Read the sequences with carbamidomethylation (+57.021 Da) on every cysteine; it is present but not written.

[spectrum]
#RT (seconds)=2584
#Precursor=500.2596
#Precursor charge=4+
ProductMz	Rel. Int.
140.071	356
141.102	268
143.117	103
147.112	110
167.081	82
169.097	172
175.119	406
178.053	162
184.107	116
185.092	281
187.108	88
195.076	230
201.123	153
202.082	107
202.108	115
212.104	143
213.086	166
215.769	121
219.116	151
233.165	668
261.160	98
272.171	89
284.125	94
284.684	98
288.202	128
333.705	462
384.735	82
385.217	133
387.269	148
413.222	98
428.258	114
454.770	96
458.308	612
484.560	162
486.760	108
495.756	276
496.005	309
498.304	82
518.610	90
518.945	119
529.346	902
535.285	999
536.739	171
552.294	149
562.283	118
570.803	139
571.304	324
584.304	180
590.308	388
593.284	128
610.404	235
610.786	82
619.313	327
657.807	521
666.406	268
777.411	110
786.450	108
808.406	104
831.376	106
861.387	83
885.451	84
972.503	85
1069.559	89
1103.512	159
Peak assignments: y1 175.119, y3 387.269, y4 458.308, y5 529.346, y6 666.406, y6++ 333.705, y8++ 454.770, y13++ 777.411, y13+++ 518.610, y14+++ 552.294, y15+++ 571.304, y16+++ 590.308, b2-H2O 212.104, b2-NH3 213.086, b8-NH3 861.387, b10-H2O++ 536.739, b11-H2O++ 593.284, b12-H2O++ 657.807, precursor-H2O++++ 495.756, precursor-NH3++++ 496.005, y13+++ iso1 518.945
Call: QTGGTNYRPDLQ[+0.9840]HAALVR
Confidence: 0.80
Competing matches: QTGGTN[+0.9840]YRPDLQHAALVR - 0.15
Too few site-determining ions to place the modification firmly.
Protein: 60S ribosomal protein L28, putative (Esi_0168_0020, D8LGI5)
Species: Ectocarpus siliculosus

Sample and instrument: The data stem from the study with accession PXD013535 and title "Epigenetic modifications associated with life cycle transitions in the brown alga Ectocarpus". The origin of the sample is Ectocarpus siliculosus. Sample details: strain: Ec32; material: histones from isolated nuclei; extract: acid-extracted histones, SDS-PAGE gel band, protease digest. The peptides come from proteins digested with trypsin. The peptide ions were fragmented by HCD; the mass spectrometer was Q Exactive HF-X.